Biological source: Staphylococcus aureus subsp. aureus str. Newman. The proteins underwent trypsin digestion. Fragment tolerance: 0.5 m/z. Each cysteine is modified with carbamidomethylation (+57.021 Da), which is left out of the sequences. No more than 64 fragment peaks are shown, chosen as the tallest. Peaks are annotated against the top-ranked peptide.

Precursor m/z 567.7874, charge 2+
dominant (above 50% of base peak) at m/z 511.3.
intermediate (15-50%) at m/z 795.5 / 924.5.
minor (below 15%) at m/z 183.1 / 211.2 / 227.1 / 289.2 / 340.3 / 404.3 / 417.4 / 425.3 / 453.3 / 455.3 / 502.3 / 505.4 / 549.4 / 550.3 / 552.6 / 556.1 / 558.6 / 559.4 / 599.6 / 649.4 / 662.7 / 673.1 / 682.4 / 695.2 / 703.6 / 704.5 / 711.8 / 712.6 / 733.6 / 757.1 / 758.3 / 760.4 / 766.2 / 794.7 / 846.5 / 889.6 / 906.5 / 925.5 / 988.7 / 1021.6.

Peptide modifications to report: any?
Nope.

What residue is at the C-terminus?
Lysine, written K.

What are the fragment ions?
289.2 [y3 +AAK], 404.3 [y4 +D], 682.4 [y6 +DY], 795.5 [y7 +I], 924.5 [y8 +E], 1021.6 [y9 +P], 511.3 [y9++], 211.2 [b2 +LP], 340.3 [b3 +E], 453.3 [b4 +I], 846.5 [b7 +DYD], 549.4 [y5-H2O], 906.5 [y8-H2O], 425.3 [a4], 558.6 [p-H2O++], 925.5 [y8 iso1]

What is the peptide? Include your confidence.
{"LPEIDYDAAK": 0.99}

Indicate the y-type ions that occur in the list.
y3, y4, y6, y7, y8 and y9.

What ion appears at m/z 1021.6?
The signal at m/z 1021.6 corresponds to y9, namely the last 9 residues (PEIDYDAAK), charge 1+.

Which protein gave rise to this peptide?
ATP-dependent zinc metalloprotease FtsH (ftsH, A0A0H3KEJ6), residues 609 to 618.

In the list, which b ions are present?
b2, b3, b4 and b7.